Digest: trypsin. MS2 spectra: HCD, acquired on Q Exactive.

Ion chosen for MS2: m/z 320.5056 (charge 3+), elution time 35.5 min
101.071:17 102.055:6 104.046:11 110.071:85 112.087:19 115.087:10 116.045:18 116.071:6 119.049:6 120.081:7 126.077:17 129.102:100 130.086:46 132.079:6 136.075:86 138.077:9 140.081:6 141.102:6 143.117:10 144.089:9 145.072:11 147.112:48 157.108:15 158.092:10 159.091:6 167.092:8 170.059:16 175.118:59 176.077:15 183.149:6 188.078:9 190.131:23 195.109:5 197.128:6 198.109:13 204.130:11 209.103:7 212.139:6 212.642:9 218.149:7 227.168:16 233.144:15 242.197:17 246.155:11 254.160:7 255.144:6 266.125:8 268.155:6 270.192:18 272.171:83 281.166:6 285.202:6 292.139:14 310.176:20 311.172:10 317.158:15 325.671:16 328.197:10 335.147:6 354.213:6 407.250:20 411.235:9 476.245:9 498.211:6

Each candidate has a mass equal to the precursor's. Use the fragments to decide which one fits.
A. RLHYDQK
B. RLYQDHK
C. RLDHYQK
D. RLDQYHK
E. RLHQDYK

Option E. The matched b and y ions number 4 for A, 3 for B, 2 for C, 2 for D and 7 for E.

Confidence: 95%
Fragment annotation:
imm(Q) 101.071
imm(H) 110.071
imm(R-17) 112.087
y1-18 129.102
y1-17 130.086
imm(Y) 136.075
y1 147.112
b3^2 204.130
a2 242.197
b4^2 268.155
b2 270.192
y2 310.176
b5-17^2 317.158
b5^2 325.671
b3 407.250